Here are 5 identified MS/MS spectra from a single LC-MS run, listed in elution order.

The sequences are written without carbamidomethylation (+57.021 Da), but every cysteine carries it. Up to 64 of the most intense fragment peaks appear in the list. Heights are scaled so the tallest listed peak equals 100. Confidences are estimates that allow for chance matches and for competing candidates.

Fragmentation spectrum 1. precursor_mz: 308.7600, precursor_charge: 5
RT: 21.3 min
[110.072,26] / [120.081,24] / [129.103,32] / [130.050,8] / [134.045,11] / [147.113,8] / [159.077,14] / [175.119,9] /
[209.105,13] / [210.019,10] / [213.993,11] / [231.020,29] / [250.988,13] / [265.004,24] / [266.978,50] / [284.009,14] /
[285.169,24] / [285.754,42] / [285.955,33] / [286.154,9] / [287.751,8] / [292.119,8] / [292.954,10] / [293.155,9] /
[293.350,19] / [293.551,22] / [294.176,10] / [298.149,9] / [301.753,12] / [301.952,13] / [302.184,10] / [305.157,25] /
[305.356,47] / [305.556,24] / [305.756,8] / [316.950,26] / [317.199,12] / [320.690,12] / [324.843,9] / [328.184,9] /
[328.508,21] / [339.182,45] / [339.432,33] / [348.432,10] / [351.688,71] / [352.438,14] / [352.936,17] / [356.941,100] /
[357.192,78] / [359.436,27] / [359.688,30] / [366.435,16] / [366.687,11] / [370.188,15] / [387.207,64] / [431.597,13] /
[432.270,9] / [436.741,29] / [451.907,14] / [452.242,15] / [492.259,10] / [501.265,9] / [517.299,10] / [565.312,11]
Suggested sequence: DAHKSEVAHRFKD 0.99
Formula: C66H102N22O21; Precursor mass error: +3.0 ppm; Matched intensity: 36%; Organism: Homo sapiens; Neutral mass: 1538.764 Da
Fragment ions:
- y5++, 351.688
- y6++, 387.207
- parent-NH3^5, 305.356
- y12^5, 285.754
- y12^5 iso1, 285.955
- y7++, 436.741
- immonium H, 110.072
- parent-H2O^5, 305.157
- immonium F, 120.081
- parent-NH3^5 iso1, 305.556
- y11+++ iso1, 452.242
- a2, 159.077
- y11+++, 451.907
- y4, 565.312
- y1, 134.045
- y8-H2O++, 492.259
- y12^5 iso2, 286.154
- internal RFK, 432.270
- y8++, 501.265
- parent-NH3^5 iso2, 305.756

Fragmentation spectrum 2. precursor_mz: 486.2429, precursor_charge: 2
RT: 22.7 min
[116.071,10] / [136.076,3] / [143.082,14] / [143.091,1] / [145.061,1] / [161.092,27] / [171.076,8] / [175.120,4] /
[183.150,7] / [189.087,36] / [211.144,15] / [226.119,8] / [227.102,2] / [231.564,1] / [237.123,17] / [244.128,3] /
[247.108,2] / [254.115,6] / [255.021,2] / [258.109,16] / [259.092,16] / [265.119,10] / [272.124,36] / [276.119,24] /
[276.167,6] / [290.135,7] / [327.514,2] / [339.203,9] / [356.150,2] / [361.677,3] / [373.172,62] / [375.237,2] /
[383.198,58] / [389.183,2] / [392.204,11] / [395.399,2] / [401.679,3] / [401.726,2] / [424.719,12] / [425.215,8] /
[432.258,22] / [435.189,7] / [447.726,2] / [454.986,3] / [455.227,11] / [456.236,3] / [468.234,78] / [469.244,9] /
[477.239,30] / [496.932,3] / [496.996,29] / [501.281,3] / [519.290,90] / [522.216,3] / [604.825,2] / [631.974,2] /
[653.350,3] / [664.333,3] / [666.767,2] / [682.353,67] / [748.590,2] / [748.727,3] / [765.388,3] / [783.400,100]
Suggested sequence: STTYSGVTR 0.99
Formula: C40H66N12O16; Precursor mass error: -0.7 ppm; Matched intensity: 60%; Organism: Homo sapiens; Neutral mass: 970.471 Da
Fragment ions:
- y7, 783.400
- y5, 519.290
- y6, 682.353
- y7-H2O++, 383.198
- b2, 189.087
- b3-H2O, 272.124
- parent-H2O++, 477.239
- a2, 161.092
- y4, 432.258
- internal TY-CO, 237.123
- y7++, 392.204
- internal TY, 265.119
- internal SGV-H2O, 226.119
- b2-H2O, 171.076
- b3, 290.135
- b4-H2O, 435.189
- y2, 276.167
- y1, 175.120
- y7-H2O, 765.388
- immonium Y, 136.076
- y5-H2O, 501.281
- b5-H2O, 522.216
- internal SGV, 244.128
- y3, 375.237
- internal TY-H2O, 247.108
- internal SG, 145.061

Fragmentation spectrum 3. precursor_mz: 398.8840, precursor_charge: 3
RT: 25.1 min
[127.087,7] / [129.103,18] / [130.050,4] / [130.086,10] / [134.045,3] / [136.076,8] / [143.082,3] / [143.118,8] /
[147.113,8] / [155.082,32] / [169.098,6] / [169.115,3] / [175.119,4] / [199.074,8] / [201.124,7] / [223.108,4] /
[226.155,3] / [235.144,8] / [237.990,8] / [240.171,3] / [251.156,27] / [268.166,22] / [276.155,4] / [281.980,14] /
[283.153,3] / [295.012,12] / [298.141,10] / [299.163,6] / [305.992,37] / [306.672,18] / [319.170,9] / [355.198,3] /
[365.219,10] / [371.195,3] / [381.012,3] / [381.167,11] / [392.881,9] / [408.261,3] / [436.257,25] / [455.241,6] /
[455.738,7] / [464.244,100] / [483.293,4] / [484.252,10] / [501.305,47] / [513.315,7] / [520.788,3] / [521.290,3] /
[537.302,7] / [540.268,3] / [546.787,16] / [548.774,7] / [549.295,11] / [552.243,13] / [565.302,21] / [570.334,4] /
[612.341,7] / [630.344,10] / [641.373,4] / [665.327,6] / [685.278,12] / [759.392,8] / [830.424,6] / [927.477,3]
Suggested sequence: PGLPAEEPKEK 0.99
Formula: C53H87N13O18; Precursor mass error: +0.8 ppm; Matched intensity: 65%; Organism: Homo sapiens; Neutral mass: 1193.630 Da
Fragment ions:
- y8++, 464.244
- y4, 501.305
- b2, 155.082
- y4++, 251.156
- b5, 436.257
- b3, 268.166
- b6, 565.302
- y5-H2O++, 306.672
- y1-H2O, 129.103
- y10++, 549.295
- b4, 365.219
- y5, 630.344
- internal PAE, 298.141
- y1-NH3, 130.086
- parent-H2O+++, 392.881
- y6, 759.392
- y1, 147.113
- a2, 127.087
- y5-H2O, 612.341
- a6, 537.302
- y8-H2O++, 455.241
- internal PA, 169.098
- y7, 830.424
- y4-H2O, 483.293
- y2, 276.155
- internal PK, 226.155
- a5, 408.261
- y8, 927.477
- y9++ iso1, 521.290
- y6-H2O++, 371.195
- internal EPK, 355.198
- y9++, 520.788
- a3, 240.171

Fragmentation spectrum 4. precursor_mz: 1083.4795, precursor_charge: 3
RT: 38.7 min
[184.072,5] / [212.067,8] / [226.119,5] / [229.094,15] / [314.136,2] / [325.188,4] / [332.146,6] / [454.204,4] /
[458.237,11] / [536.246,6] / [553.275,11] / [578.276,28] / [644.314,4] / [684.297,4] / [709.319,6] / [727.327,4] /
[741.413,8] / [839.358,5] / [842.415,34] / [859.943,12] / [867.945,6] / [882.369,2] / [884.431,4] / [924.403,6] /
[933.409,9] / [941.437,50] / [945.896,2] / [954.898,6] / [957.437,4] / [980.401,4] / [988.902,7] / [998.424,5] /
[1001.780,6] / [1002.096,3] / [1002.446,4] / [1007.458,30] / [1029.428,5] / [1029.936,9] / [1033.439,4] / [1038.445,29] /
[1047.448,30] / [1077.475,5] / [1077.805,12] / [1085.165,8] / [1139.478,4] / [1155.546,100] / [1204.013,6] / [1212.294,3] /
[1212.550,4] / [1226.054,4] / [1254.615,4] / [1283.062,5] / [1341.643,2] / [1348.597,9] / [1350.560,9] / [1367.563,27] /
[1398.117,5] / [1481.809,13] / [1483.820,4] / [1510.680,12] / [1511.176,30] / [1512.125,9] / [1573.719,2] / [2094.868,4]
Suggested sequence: NNPQVMDTEHSNPPDSGSSVPTDPTWGPER 0.90
Formula: C135H202N40O52S; Precursor mass error: +1.7 ppm; Matched intensity: 74%; Organism: Homo sapiens; Neutral mass: 3247.417 Da
Fragment ions:
- y10, 1155.546
- y18++, 941.437
- y7, 842.415
- b20++, 1047.448
- y28+++, 1007.458
- y28++ iso1, 1511.176
- b20-H2O++, 1038.445
- y10++, 578.276
- b12, 1367.563
- b2, 229.094
- parent-NH3+++, 1077.805
- y28++, 1510.680
- b5, 553.275
- y4, 458.237
- y25++, 1348.597
- b2-NH3, 212.067
- b19-H2O++, 988.902
- b23++, 1204.013
- b5-NH3, 536.246
- y26++, 1398.117
- internal PQ, 226.119
- y24++, 1283.062
- b9, 1029.428
- parent-H2O+++, 1077.475
- b4, 454.204
- y8, 957.437
- y11, 1254.615
- internal PQV, 325.188
- y5, 644.314
- y12, 1341.643
- b16++, 882.369
- internal PTD, 314.136

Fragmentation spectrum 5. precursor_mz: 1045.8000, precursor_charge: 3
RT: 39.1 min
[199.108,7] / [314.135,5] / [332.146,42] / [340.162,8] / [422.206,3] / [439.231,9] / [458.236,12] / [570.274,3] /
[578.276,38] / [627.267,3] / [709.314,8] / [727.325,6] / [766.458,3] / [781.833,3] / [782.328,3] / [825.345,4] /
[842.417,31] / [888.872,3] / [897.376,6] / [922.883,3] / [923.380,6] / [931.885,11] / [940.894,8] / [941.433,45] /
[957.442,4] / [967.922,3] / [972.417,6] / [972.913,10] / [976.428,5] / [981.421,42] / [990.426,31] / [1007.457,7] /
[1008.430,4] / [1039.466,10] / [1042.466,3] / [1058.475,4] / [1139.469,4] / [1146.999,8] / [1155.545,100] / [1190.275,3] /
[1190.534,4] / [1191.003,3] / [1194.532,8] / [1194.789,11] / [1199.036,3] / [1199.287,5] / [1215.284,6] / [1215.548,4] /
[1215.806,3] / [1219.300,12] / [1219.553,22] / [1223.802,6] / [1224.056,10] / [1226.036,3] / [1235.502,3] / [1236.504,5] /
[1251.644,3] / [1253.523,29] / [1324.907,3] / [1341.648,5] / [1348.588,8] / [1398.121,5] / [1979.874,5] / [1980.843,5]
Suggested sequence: NPQVMDTEHSNPPDSGSSVPTDPTWGPER with an M+1 precursor 0.90
Formula: C131H196N38O50S; Matched intensity: 67%; Organism: Homo sapiens; Neutral mass: 3134.378 Da (M+1 peak)
Fragment ions:
- y10, 1155.545
- y18++, 941.433
- b19-H2O++, 981.421
- y10++, 578.276
- b19++, 990.426
- y7, 842.417
- b11, 1253.523
- y4, 458.236
- b18-H2O++, 931.885
- parent-H2O+++, 1039.466
- b4, 439.231
- y25++, 1348.588
- b22++, 1146.999
- b18++, 940.894
- b3, 340.162
- y28+++, 1007.457
- internal PT, 199.108
- b17++, 897.376
- b11-NH3, 1236.504
- y26++, 1398.121
- internal PTD, 314.135
- y12, 1341.648
- b15++, 825.345
- b10, 1139.469
- y8, 957.442
- b11-H2O, 1235.502
- b14++ iso1, 782.328
- b11++, 627.267
- b4-NH3, 422.206
- b5, 570.274
- b17-NH3++, 888.872
- b14++, 781.833

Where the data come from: Species of origin: Homo sapiens. Ions fragmented via HCD.